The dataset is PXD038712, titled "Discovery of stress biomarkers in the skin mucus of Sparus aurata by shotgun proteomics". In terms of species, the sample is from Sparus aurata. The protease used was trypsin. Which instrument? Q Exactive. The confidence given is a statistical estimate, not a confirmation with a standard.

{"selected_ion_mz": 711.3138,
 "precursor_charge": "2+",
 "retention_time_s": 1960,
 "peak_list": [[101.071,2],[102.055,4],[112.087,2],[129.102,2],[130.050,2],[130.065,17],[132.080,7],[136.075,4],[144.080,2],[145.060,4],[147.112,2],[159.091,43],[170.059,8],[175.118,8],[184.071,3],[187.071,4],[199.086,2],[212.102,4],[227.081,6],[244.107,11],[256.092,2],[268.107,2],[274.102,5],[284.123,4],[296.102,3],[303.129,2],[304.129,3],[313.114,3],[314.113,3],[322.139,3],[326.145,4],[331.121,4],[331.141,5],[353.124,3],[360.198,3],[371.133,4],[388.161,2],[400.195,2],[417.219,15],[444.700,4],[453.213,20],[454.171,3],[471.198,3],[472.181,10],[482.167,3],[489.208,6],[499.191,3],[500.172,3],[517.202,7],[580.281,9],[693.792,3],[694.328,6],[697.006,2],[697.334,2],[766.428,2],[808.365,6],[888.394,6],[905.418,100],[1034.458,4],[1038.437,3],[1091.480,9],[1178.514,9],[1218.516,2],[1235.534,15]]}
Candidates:
1. WGSGEPNNYGGQR 99%
Modified residues: none; Molecular formula: C60H84N20O21; Monoisotopic mass: 1420.6120 Da; Intensity explained: 75%; Backbone bonds with an ion: 11 of 12; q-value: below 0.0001; Organism: Sparus aurata; Neutral mass: 1420.613 Da; Residues whose order the peaks leave open: G11-Q12
Ion assignments:
| m/z | ion |
|---|---|
| 101.07 | immonium Q |
| 102.06 | immonium E |
| 112.09 | immonium R-NH3 |
| 136.08 | immonium Y |
| 145.06 | int. GS |
| 159.09 | immonium W |
| 175.12 | y1 |
| 187.07 | int. GE |
| 212.10 | int. PN |
| 244.11 | b2 |
| 256.09 | int. SGE-H2O |
| 274.10 | int. SGE |
| 284.12 | int. GEP |
| 326.15 | int. PNN |
| 331.12 | int. GSGE |
| 331.14 | b3 |
| 360.20 | y3 |
| 388.16 | b4 |
| 400.20 | y4-NH3 |
| 417.22 | y4 |
| 444.70 | y8-NH3++ |
| 453.21 | y8++ |
| 489.21 | a5 |
| 499.19 | b5-H2O |
| 517.20 | b5 |
| 580.28 | y5 |
| 694.33 | y6 |
| 808.37 | y7 |
| 888.39 | y8-NH3 |
| 905.42 | y8 |
| 1034.46 | y9 |
| 1091.48 | y10 |
| 1178.51 | y11 |
| 1218.52 | y12-NH3 |
| 1235.53 | y12 |